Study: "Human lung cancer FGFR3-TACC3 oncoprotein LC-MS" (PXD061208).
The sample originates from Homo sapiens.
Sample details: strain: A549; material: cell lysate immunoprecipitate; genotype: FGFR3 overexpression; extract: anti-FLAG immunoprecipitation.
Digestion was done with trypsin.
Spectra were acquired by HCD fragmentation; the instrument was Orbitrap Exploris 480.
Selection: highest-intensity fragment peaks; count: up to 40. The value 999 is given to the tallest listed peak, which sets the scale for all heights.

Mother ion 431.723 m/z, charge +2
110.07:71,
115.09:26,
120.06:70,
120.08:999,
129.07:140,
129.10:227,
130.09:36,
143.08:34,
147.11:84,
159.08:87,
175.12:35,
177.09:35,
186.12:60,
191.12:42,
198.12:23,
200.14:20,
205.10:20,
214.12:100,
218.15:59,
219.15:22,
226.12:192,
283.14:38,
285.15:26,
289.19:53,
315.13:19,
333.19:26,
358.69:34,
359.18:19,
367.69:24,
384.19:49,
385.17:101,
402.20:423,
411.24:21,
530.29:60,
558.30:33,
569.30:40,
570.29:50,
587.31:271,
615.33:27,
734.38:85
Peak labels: y1 = 120.06, Imm-F = 120.08, b2 = 129.07, y2-H2O = 159.08, y2 = 177.09, int(GK) = 186.12, int(PQ-CO) = 198.12, int(FG) = 205.10, int(PQ) = 226.12, int(PQG) = 283.14, y6-H2O^2 = 285.15, int(FGK) = 333.19, y7-H2O^2 = 358.69, y7-NH3^2 = 359.18, y7^2 = 367.69, y4-H2O = 384.19, y4-NH3 = 385.17, y4 = 402.20, y5 = 530.29, b6 = 558.30, y6-H2O = 569.30, y6-NH3 = 570.29, y6 = 587.31, y7 = 734.38
Top hit: GAFGKPQGT [high]
Modifications: none
Molecular formula: C38H59N11O12
Intensity explained: 77%
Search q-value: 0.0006
Neutral mass: 861.431 Da
Peptide ends: one end was not made by the enzyme